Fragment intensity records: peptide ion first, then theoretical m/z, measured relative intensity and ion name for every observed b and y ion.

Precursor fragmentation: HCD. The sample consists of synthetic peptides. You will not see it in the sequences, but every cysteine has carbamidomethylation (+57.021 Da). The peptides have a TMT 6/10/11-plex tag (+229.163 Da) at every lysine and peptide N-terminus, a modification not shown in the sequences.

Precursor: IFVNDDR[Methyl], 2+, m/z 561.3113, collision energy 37
189.1346; 77% "y1" | 304.1616; 100% "y2" | 343.2543; 32% "b1" | 419.1885; 3% "y3" | 490.3227; 19% "b2" | 533.2314; 3% "y4" | 589.3911; 10% "b3" | 632.2998; 3% "y5"
703.4340; 4% "b4" | 779.3682; 9% "y6" | 818.4610; 13% "b5" | 933.4879; 3% "b6"

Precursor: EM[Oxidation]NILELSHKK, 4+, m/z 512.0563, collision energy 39
290.8690; 9% "y3³⁺" | 319.8797; 8% "y4³⁺" | 357.5744; 3% "y5³⁺" | 359.2128; 14% "b1" | 367.2704; 22% "y2²⁺" | 376.2757; 26% "y1" | 400.5886; 2% "y6³⁺" | 435.7999; 41% "y3²⁺"
438.2833; 1% "y7³⁺" | 479.3159; 74% "y4²⁺" | 506.2482; 26% "b2" | 535.8580; 62% "y5²⁺" | 600.3793; 100% "y6²⁺" | 620.2911; 79% "b3" | 656.9213; 70% "y7²⁺" | 713.4633; 4% "y8²⁺"
733.3752; 28% "b4" | 733.5336; 4% "y2" | 846.4592; 6% "b5" | 870.5925; 2% "y3" | 975.5018; 5% "b6"

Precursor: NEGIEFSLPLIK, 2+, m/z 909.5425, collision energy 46
344.2131; 61% "b1" | 376.2757; 66% "y1" | 473.2557; 61% "b2" | 489.3598; 32% "y2" | 530.2772; 100% "b3" | 602.4438; 8% "y3" | 643.3613; 48% "b4" | 699.4966; 37% "y4"
772.4039; 76% "b5" | 812.5807; 3% "y5" | 919.4723; 28% "b6" | 1006.5043; 24% "b7" | 1119.5884; 3% "b8"

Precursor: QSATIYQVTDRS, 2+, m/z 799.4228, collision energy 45
262.1510; 100% "y2" | 358.2288; 60% "b1" | 377.1779; 9% "y3" | 445.2608; 43% "b2" | 478.2256; 6% "y4" | 516.2979; 47% "b3" | 577.2940; 7% "y5" | 617.3456; 99% "b4"
705.3526; 3% "y6" | 730.4297; 49% "b5" | 868.4159; 5% "y7" | 893.4930; 17% "b6" | 981.5000; 3% "y8" | 1021.5516; 7% "b7" | 1153.5848; 7% "y10" | 1240.6168; 5% "y11"

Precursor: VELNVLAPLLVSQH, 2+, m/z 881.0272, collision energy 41
156.0768; 96% "y1" | 284.1353; 4% "y2" | 329.2386; 16% "b1" | 371.1674; 16% "y3" | 458.2812; 32% "b2" | 470.2358; 5% "y4" | 571.3653; 24% "b3" | 583.3198; 2% "y5"
685.4082; 100% "b4" | 784.4766; 97% "b5" | 793.4567; 2% "y7" | 897.5607; 60% "b6" | 968.5978; 66% "b7" | 1065.6505; 1% "b8" | 1178.7346; 5% "b9"